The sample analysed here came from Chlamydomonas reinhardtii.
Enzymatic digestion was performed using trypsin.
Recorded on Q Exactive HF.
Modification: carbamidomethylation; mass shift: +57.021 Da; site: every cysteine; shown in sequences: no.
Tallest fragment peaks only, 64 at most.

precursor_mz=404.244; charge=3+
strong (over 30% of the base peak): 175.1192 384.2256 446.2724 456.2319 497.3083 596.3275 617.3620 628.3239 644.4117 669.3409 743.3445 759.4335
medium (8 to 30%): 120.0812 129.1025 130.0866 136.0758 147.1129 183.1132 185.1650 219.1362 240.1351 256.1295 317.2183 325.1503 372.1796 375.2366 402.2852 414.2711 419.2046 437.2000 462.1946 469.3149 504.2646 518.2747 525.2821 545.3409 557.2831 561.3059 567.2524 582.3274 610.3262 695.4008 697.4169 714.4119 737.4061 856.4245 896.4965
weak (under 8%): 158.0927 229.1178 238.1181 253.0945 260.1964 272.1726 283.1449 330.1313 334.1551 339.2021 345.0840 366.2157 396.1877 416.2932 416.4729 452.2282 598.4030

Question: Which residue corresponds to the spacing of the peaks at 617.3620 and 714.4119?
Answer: The residue matching the gap of 97.0499 is proline (P), residue mass 97.0528.

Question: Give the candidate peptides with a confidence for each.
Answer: KPSALPSNVGLK 0.99

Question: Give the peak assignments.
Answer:
  129.1025 y1-H2O
  130.0866 y1-NH3
  147.1129 y1
  260.1964 y2
  317.2183 y3
  366.2157 b4-H2O
  384.2256 b4
  469.3149 a5
  497.3083 b5
  617.3620 y6
  714.4119 y7

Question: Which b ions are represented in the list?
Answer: b4 and b5.

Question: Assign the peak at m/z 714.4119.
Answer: m/z 714.4119 = y7; the last 7 residues (PSNVGLK), charge 1+.